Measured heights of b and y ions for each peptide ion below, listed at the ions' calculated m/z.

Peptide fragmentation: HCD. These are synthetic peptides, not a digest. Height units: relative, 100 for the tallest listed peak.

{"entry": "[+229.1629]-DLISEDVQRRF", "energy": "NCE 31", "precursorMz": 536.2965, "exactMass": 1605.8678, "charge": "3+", "mz": [902.47, 787.44, 658.40, 643.35, 631.85, 575.30, 571.37, 458.28, 410.72, 353.21, 345.20, 322.19], "intensity": [52, 14, 14, 7, 24, 3, 34, 38, 28, 100, 14, 3], "ion": ["b6", "b5", "b4", "b9++", "y10++", "y9++", "b3", "b2", "y6++", "y5++", "b1", "y2"]}

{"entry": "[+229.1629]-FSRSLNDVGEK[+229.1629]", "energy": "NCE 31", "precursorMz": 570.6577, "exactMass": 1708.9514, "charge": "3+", "mz": [776.44, 667.85, 661.41, 574.82, 562.34, 525.28, 376.28], "intensity": [31, 6, 50, 6, 44, 100, 12], "ion": ["y5", "b10++", "y4", "b8++", "y3", "b7++", "y1"]}

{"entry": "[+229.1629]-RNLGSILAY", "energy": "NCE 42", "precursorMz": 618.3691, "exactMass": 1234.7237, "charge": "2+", "mz": [1054.66, 983.62, 870.54, 757.45, 670.42, 613.40, 527.83, 500.31, 492.31, 435.77, 386.27, 379.23, 335.71, 253.12, 182.08], "intensity": [2, 13, 53, 85, 12, 2, 4, 5, 33, 53, 10, 100, 11, 22, 54], "ion": ["b8", "b7", "b6", "b5", "b4", "b3", "b8++", "b2", "b7++", "b6++", "b1", "b5++", "b4++", "y2", "y1"]}

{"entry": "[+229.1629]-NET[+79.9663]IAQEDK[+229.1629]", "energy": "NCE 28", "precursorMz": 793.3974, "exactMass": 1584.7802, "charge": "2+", "mz": [1210.52, 1113.54, 1095.49, 966.45, 932.53, 838.39, 819.44, 767.35, 748.40, 654.27, 620.35, 491.30, 473.26, 376.28, 344.21], "intensity": [32, 14, 16, 7, 72, 20, 78, 12, 31, 14, 19, 21, 40, 100, 19], "ion": ["b8", "y7", "b7", "b6", "y6", "b5", "y5", "b4", "y4", "b3", "y3", "y2", "b2", "y1", "b1"]}

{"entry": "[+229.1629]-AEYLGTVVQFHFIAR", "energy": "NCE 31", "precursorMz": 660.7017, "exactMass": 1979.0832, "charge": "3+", "mz": [1337.73, 1274.70, 1217.68, 1190.66, 1116.63, 1062.60, 1017.56, 963.53, 918.49, 903.49, 867.97, 864.47, 811.43, 790.44, 775.93, 763.42, 737.90, 706.40, 643.37, 637.85, 609.34, 593.31, 558.82, 509.29, 506.31, 430.25, 395.72, 359.24, 322.19, 301.21, 246.16, 175.12], "intensity": [5, 5, 2, 7, 8, 21, 52, 52, 90, 9, 5, 87, 8, 88, 3, 60, 10, 44, 100, 4, 6, 68, 10, 40, 74, 27, 20, 24, 41, 7, 18, 48], "ion": ["b10", "y11", "y10", "b9", "y9", "b8", "y8", "b7", "y7", "b14++", "b13++", "b6", "b12++", "y6", "y13++", "b5", "b11++", "b4", "y5", "y11++", "y10++", "b3", "y9++", "y8++", "y4", "b2", "y6++", "y3", "y5++", "b1", "y2", "y1"]}

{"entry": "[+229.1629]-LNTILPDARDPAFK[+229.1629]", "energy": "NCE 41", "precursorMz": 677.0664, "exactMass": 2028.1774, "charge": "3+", "mz": [1245.68, 1033.60, 996.59, 843.97, 806.46, 786.95, 784.51, 691.43, 679.89, 671.43, 669.88, 623.34, 612.37, 594.38, 558.34, 523.34, 517.30, 481.78, 457.30, 376.28, 346.22, 343.25], "intensity": [1, 3, 10, 3, 5, 1, 19, 46, 2, 30, 9, 3, 3, 9, 37, 19, 100, 2, 18, 32, 8, 26], "ion": ["y9", "y7", "b7", "y13++", "y5", "y12++", "b5", "y4", "y10++", "b4", "b10++", "y9++", "b9++", "y3", "b3", "y2", "y7++", "y6++", "b2", "y1", "y4++", "b1"]}

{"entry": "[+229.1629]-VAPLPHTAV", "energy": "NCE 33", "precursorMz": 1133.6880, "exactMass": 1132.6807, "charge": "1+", "mz": [1016.61, 945.57, 844.52, 805.46, 734.42, 610.41, 524.28, 497.33, 427.23, 400.28, 329.24], "intensity": [9, 9, 21, 15, 24, 100, 51, 18, 5, 51, 25], "ion": ["b8", "b7", "b6", "y8", "y7", "b4", "y5", "b3", "y4", "b2", "b1"]}

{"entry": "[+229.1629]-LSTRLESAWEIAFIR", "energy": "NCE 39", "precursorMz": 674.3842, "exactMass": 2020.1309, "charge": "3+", "mz": [1402.75, 1334.71, 1221.63, 1092.58, 1005.55, 934.51, 924.02, 867.47, 839.95, 793.94, 758.42, 748.44, 745.91, 701.88, 637.36, 619.39, 544.32, 531.33, 508.80, 506.31, 465.28, 435.27, 430.29, 344.22, 343.25, 288.20, 175.12], "intensity": [3, 6, 5, 16, 8, 51, 8, 19, 10, 69, 53, 24, 3, 100, 22, 36, 14, 5, 8, 19, 25, 9, 5, 21, 9, 7, 59], "ion": ["b10", "y11", "y10", "y9", "y8", "y7", "b14++", "b13++", "y14++", "b12++", "b11++", "y6", "y12++", "b10++", "b9++", "y5", "b8++", "b3", "b7++", "y4", "b6++", "y3", "b2", "b4++", "b1", "y2", "y1"]}

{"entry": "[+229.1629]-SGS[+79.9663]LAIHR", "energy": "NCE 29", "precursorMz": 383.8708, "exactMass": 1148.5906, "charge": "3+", "mz": [725.34, 541.22, 496.30, 425.26, 374.22, 317.20, 312.18, 305.20, 248.65, 213.13, 175.12, 156.59], "intensity": [4, 1, 50, 87, 14, 3, 100, 1, 17, 31, 31, 16], "ion": ["b5", "b3", "y4", "y3", "b2", "b1", "y2", "y5++", "y4++", "y3++", "y1", "y2++"]}

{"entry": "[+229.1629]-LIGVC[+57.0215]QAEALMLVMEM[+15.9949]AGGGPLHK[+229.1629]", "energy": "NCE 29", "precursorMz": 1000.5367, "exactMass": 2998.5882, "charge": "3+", "mz": [1627.91, 1528.84, 1471.76, 1415.76, 1372.69, 1284.72, 1241.65, 1171.63, 1112.61, 1100.60, 1050.55, 971.55, 965.57, 950.51, 900.52, 894.54, 837.51, 792.93, 780.49, 772.46, 723.47, 686.85, 626.42, 621.33, 612.43, 556.81, 513.33, 483.29, 456.34, 447.77, 390.75, 376.28, 343.25], "intensity": [28, 26, 24, 48, 68, 46, 46, 70, 36, 34, 16, 24, 62, 14, 28, 90, 26, 20, 32, 24, 42, 18, 10, 16, 46, 28, 54, 22, 28, 36, 20, 100, 38], "ion": ["b13", "b12", "y12", "b11", "y11", "b10", "y10", "b9", "y9", "b8", "y18++", "b7", "y8", "y16++", "b6", "y7", "y6", "y13++", "y5", "b5", "y4", "y11++", "y3", "y10++", "b4", "y9++", "y2", "y8++", "b2", "y7++", "y5++", "y1", "b1"]}

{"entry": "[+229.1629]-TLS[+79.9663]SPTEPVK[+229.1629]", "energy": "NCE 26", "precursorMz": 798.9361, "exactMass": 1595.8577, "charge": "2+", "mz": [1025.48, 986.57, 899.54, 802.49, 701.44, 698.33, 611.30, 572.40, 444.30, 376.28, 331.22], "intensity": [9, 35, 45, 4, 15, 6, 5, 100, 39, 61, 37], "ion": ["b7", "y7", "y6", "y5", "y4", "b4", "b3", "y3", "b2", "y1", "b1"]}

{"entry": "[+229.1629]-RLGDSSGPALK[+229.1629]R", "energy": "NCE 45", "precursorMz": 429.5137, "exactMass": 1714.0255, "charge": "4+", "mz": [902.49, 758.44, 671.40, 608.85, 556.38, 535.79, 522.82, 500.27, 499.36, 479.31, 451.75, 435.79, 423.24, 407.28, 379.72, 358.75, 336.21, 278.69, 271.86, 266.69, 250.18, 193.64, 175.12], "intensity": [13, 2, 17, 5, 7, 6, 12, 21, 4, 12, 56, 17, 17, 13, 11, 11, 90, 8, 3, 2, 4, 23, 100], "ion": ["b7", "b5", "b4", "y10++", "b3", "b9++", "y8++", "b8++", "b2", "y7++", "b7++", "y6++", "b6++", "y5++", "b5++", "y4++", "b4++", "b3++", "y5+++", "y2++", "b2++", "b1++", "y1"]}